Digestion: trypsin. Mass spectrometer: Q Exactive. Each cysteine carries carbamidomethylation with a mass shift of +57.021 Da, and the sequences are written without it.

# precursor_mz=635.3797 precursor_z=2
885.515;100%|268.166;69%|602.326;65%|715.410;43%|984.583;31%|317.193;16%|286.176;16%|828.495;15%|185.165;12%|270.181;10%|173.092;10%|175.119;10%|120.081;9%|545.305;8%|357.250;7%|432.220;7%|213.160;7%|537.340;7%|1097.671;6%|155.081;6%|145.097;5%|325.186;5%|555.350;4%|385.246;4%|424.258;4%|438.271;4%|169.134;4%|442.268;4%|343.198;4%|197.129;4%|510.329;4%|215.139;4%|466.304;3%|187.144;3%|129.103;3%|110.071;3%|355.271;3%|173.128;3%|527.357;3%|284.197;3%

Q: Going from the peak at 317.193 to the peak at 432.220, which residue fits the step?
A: Between the peaks lies a gap of 115.027, matching aspartate (D), for which the residue mass is 115.027.

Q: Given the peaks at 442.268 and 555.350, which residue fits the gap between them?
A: The gap is 113.082, which matches leucine or isoleucine (L/I), residue mass 113.084.

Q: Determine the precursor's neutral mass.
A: The value is 1268.745 Da, the product of (m/z − 1.00728) and 2.

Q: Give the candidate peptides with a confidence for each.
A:
1. ATLVGLLGLDAAR: 99%

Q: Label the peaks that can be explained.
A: 145.097 a2; 155.081 b2-H2O; 173.092 b2; 175.119 y1; 185.165 LV-CO internal; 187.144 TL-CO internal; 197.129 TL-H2O internal; 213.160 LV internal; 215.139 TL internal; 268.166 b3-H2O; 270.181 LVG internal; 284.197 GLL internal; 286.176 b3; 317.193 y3; 357.250 a4; 385.246 b4; 424.258 b5-H2O; 432.220 y4; 442.268 b5; 527.357 a6; 537.340 b6-H2O; 545.305 y5; 555.350 b6; 602.326 y6; 715.410 y7; 828.495 y8; 885.515 y9; 984.583 y10; 1097.671 y11

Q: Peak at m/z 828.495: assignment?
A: Identity of m/z 828.495: y8 - the last 8 residues (LLGLDAAR), charge 1+.

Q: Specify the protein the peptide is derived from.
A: Polyprenyl synthetase family protein (F7D13_05945, A0ABX6EHI2, Methylocystis rosea), residues 260 to 272 (other genes whose proteins hold it: 1).

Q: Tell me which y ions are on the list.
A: y1, y3, y4, y5, y6, y7, y8, y9, y10 and y11.